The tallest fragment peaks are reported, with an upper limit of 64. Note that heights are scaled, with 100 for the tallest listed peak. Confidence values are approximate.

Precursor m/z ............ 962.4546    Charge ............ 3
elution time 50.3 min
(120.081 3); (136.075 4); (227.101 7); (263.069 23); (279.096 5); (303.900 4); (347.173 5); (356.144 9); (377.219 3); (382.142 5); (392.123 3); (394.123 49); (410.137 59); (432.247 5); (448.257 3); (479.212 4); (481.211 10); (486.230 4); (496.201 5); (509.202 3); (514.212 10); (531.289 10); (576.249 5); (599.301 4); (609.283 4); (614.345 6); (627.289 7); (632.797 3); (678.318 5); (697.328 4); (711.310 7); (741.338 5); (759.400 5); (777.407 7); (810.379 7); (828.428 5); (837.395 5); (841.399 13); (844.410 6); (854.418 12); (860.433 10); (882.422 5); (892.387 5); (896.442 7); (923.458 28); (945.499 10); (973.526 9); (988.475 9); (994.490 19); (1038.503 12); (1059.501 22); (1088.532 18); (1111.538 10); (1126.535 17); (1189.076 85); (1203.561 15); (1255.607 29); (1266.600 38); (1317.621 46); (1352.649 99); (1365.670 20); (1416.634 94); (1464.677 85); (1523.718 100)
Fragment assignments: 377.219 y3; 448.257 y4; 923.458 y8; 1038.503 y9; 1266.600 y11; 1365.670 y12; 1523.718 y14; 1189.076 y22(2+); 263.069 b2; 410.137 b3; 509.202 b4; 392.123 b3-18; 382.142 a3; 481.211 a4; 356.144 internal PEE; 514.212 internal PEESA; 120.081 F immonium
Best match: M[+15.9949]DFVPEESALNLSAVEVDKDTMAMVK
How sure: good, 90%
Also possible: none
PTMs: oxidation on M1
Chemical formula: C123H201N29O44S3
Calculated monoisotopic mass: 2884.3544 Da
Intensity explained: 37%
Bond coverage: 10 of 25
Protein: 40S ribosomal protein S17 (PPAR00522_LOCUS21847, A0A7S0VP61)
Position in protein: 82-107
Order taken from the database: M1-D2, P5-L12, S13-A14, E16-V17, K19-M22, M24-K26

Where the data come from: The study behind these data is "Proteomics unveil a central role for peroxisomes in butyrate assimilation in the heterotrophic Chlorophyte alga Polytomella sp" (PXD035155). The sample was taken from Polytomella sp. SAG 198.80. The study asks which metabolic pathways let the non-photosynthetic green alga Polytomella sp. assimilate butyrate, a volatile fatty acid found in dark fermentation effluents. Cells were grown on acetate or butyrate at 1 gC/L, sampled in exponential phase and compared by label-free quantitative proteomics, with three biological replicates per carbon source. Sample details: strain: SAG 198.80; material: cells; medium: HAP medium with acetate (1 gC/L); time: exponential growth phase. Digestion was done with trypsin. MS/MS acquired on Q Exactive HF.